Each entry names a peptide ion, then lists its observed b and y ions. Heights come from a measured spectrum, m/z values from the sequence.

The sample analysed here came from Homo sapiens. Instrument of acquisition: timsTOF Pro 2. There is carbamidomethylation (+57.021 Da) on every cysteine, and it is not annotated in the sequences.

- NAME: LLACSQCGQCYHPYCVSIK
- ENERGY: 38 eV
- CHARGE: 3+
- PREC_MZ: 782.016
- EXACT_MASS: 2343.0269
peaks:
227.1754[23] [b2+] 298.2125[49] [b3+]
385.1993[48] [y6++] 458.2432[64] [b4+]
756.3421[100] [y12++] 836.3575[66] [y13++]
866.4440[50] [y7+] 890.3859[81] [b8+]
900.3867[59] [y14++] 943.9028[57] [y15++]
1003.5030[36] [y8+] 1023.9181[41] [y16++]
1059.4366[57] [y17++] 1115.9786[36] [y18++]
$$$$

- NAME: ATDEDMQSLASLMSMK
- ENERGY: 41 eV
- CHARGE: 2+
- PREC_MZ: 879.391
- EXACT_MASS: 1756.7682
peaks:
288.1190[83] [b3+] 365.1853[41] [y3+]
417.1616[52] [b4+] 496.2258[40] [y4+]
532.1885[63] [b5+] 609.3099[64] [y5+]
663.2290[100] [b6+] 696.3419[76] [y6+]
767.3790[74] [y7+] 791.2876[48] [b7+]
878.3196[55] [b8+] 880.4631[58] [y8+]
967.4951[70] [y9+] 991.4037[27] [b9+]
1095.5537[10] [y10+] 1149.4729[44] [b11+]
1226.5941[46] [y11+]
$$$$

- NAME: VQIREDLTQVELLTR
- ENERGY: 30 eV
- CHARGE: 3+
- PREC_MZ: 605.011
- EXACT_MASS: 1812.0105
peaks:
389.2507[86] [y3+] 427.7402[60] [b7++]
502.3347[100] [y4+] 542.2933[74] [b9++]
631.3774[75] [y5+] 730.4457[42] [y6+]
741.3890[53] [b6+] 793.4490[94] [y13++]
854.4730[65] [b7+] 858.5043[59] [y7+]
955.5208[56] [b8+] 1083.5793[27] [b9+]
$$$$

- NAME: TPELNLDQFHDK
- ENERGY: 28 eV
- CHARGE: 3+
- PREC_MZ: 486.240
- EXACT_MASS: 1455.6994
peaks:
328.1503[33] [b3+] 395.1799[42] [y6++]
399.1987[69] [y3+] 441.2344[26] [b4+]
546.2671[39] [y4+] 555.2773[100] [b5+]
565.2855[57] [y9++] 668.3614[46] [b6+]
674.3256[45] [y5+] 678.3331[69] [y11++]
783.3883[49] [b7+] 789.3526[65] [y6+]
902.4366[33] [y7+] 1016.4796[46] [y8+]
1129.5636[15] [y9+]
$$$$

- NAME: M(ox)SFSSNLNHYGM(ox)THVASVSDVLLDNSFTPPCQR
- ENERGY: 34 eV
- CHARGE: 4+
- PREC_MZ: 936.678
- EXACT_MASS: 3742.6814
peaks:
329.1605[30] [y5++] 496.7346[32] [y8++]
553.7560[20] [y9++] 560.2609[5] [y4+]
657.3137[100] [y5+] 667.8115[33] [y11++]
758.3614[32] [y6+] 897.3771[12] [b8+]
905.4298[30] [y7+] 992.4619[16] [y8+]
1034.4360[18] [b9+] 1041.9540[2] [b19++]
1106.5048[15] [y9+] 1149.0017[27] [b21++]
1205.5437[13] [b22++] 1221.5317[8] [y10+]
1319.5992[10] [b24++] 1493.6709[15] [b27++]
$$$$